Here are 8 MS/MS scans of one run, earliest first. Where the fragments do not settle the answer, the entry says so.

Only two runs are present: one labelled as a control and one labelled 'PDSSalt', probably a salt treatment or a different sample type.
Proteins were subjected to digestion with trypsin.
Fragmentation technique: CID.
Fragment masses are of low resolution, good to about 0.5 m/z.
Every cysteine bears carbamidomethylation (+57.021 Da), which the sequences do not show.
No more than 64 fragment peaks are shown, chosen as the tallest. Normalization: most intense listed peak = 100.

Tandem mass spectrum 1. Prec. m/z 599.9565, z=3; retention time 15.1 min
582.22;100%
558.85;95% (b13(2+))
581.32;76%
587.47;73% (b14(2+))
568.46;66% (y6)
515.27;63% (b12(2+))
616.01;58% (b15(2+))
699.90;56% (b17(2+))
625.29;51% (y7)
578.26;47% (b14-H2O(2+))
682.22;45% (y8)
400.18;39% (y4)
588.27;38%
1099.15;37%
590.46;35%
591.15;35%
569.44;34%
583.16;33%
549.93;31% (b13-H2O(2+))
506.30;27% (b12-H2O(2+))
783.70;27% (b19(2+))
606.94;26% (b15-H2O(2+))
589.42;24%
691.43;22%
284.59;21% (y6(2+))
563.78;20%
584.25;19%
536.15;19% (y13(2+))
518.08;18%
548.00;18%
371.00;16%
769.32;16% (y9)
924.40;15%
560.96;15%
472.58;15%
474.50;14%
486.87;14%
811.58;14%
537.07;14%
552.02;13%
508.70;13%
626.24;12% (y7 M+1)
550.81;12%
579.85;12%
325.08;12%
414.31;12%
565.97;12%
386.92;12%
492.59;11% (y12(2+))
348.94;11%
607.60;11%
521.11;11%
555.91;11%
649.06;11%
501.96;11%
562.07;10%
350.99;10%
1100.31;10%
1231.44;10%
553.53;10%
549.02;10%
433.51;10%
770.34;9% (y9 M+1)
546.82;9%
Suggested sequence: RNPASGSGSGSASGGPAPAGR
Estimated confidence: probable, 90%
Theoretical neutral mass: 1796.8514 Da
Precursor mass error: -2.1 ppm
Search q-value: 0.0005

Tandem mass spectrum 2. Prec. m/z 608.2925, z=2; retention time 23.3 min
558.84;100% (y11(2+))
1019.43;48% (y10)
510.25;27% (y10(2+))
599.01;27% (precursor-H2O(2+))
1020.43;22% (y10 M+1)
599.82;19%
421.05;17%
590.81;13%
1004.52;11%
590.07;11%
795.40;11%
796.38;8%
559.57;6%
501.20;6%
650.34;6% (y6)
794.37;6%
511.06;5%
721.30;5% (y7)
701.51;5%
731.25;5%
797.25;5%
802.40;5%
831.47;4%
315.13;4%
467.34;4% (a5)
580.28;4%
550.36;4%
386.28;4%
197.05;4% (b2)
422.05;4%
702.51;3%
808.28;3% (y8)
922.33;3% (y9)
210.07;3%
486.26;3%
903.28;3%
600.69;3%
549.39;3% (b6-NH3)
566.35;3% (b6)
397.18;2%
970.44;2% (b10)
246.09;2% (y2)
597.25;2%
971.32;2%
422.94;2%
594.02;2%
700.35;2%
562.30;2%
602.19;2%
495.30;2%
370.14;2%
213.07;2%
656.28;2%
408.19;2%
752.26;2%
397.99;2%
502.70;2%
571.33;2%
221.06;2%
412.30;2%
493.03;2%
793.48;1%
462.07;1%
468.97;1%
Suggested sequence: VPPNSASMGEAR
Estimated confidence: secure, 99%
Theoretical neutral mass: 1214.5714 Da
Precursor mass error: -0.8 ppm
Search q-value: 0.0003

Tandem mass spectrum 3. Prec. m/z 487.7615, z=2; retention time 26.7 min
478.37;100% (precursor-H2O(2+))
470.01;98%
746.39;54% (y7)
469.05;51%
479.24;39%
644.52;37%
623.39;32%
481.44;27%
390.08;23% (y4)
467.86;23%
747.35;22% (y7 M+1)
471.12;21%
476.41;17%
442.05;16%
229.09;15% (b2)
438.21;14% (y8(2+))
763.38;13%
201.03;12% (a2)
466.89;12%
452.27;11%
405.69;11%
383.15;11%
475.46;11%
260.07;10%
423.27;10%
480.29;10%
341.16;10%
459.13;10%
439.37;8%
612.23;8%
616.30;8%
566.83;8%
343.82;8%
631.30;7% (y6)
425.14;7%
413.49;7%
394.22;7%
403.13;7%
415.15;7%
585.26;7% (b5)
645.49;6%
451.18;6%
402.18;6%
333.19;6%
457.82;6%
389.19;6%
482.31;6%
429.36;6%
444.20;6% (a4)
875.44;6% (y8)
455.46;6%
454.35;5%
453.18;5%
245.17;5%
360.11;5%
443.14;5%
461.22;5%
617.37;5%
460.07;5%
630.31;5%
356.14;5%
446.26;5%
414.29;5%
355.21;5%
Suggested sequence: VEDQLSVGK
Estimated confidence: probable, 90%
Theoretical neutral mass: 973.5080 Da
Precursor mass error: +0.4 ppm
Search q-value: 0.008

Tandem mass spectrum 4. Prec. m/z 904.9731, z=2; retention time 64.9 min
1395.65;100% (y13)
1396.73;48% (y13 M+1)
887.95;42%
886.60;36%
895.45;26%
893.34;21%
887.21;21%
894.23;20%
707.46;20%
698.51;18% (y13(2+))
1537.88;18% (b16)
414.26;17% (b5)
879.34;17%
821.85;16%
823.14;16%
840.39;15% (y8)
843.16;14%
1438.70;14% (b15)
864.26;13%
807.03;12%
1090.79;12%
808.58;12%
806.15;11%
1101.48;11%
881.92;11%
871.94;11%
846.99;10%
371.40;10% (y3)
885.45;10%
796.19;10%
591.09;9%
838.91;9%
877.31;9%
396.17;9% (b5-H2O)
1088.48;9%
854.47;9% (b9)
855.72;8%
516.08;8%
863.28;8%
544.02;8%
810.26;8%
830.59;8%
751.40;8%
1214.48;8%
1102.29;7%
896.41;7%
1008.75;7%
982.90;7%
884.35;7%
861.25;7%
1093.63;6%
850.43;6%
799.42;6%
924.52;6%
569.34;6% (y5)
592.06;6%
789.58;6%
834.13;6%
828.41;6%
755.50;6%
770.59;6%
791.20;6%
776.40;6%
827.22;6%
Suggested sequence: TAAGIPDDLDGDVVVVPR
Estimated confidence: probable, 90%
Theoretical neutral mass: 1807.9316 Da
Precursor mass error: +0.0 ppm
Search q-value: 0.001

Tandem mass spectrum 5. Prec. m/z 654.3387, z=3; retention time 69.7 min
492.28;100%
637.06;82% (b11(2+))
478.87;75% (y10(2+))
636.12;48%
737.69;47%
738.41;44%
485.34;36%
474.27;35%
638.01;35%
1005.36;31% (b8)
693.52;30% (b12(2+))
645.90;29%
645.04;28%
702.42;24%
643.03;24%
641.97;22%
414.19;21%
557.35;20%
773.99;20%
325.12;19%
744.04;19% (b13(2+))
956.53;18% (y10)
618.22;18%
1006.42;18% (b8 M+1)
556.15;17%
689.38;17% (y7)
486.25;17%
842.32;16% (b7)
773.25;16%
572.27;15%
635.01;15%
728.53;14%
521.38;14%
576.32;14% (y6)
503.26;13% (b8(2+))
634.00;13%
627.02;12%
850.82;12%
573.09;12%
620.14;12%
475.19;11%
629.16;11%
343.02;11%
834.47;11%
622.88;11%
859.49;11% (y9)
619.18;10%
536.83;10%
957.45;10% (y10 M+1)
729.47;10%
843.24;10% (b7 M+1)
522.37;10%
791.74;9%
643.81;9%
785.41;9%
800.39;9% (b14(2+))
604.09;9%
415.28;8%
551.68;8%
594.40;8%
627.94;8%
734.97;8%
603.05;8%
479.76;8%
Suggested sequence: DHVVFEDYPGLITITGGK
Estimated confidence: secure, 99%
Theoretical neutral mass: 1959.9942 Da
Precursor mass error: +0.0 ppm
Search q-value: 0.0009

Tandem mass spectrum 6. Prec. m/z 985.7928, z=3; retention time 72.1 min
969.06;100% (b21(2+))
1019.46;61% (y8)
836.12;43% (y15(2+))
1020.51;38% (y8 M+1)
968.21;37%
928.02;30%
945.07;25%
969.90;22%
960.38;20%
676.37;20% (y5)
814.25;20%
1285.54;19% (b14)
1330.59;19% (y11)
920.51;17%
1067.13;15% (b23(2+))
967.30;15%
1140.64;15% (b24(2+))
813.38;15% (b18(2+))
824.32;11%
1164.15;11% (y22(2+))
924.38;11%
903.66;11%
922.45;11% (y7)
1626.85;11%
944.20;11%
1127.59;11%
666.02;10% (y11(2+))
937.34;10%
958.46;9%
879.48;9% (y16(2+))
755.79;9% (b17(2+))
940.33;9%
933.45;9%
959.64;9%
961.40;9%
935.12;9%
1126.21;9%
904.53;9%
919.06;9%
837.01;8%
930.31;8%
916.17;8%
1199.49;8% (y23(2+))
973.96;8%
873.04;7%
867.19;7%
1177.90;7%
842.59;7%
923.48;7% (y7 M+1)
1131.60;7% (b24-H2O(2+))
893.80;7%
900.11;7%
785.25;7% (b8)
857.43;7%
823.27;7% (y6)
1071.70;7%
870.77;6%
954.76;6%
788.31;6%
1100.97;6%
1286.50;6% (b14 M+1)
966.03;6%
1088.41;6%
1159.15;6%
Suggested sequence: GGQDEAARPDGSGSPGADPDVPVFPFWAR
Estimated confidence: probable, 90%
Theoretical neutral mass: 2954.3583 Da
Precursor mass error: -0.6 ppm
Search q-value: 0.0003

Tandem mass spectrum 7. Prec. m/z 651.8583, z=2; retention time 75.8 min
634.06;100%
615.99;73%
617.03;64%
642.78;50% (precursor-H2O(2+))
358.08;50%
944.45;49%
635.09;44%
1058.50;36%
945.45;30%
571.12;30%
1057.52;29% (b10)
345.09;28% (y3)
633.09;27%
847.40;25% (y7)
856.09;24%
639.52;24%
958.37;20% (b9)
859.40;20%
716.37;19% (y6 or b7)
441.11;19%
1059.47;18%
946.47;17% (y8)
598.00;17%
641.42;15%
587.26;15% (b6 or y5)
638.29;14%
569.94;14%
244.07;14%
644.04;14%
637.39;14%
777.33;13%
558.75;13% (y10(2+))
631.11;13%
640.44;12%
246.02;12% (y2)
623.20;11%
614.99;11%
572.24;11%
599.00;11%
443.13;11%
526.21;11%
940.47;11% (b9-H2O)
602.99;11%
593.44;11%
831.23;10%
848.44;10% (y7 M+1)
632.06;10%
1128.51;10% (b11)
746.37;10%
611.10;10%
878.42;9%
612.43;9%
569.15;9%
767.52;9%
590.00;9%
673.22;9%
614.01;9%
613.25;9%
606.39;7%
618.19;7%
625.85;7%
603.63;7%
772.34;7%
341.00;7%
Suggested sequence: SVVAVMEELVAR
Estimated confidence: secure, 99%
Theoretical neutral mass: 1301.7013 Da
Precursor mass error: +0.6 ppm
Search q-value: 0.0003

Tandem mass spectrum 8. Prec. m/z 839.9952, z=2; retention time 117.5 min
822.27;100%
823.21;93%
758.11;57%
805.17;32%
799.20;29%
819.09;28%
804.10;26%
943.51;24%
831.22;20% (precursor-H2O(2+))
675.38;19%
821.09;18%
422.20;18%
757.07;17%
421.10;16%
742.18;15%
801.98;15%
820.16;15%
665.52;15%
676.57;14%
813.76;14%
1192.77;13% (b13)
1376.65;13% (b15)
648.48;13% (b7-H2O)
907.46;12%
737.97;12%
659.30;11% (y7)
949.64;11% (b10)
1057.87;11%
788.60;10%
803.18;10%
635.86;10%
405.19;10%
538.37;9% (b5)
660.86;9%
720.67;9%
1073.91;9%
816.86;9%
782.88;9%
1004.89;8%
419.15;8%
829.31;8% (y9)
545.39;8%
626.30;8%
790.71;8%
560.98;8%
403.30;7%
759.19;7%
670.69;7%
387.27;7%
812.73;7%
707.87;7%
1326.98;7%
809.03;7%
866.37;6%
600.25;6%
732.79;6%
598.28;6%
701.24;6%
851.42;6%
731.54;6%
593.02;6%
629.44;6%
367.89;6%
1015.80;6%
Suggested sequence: [Acetyl]-ATPLIAGLAVAATALAGR
Estimated confidence: favoured, 70%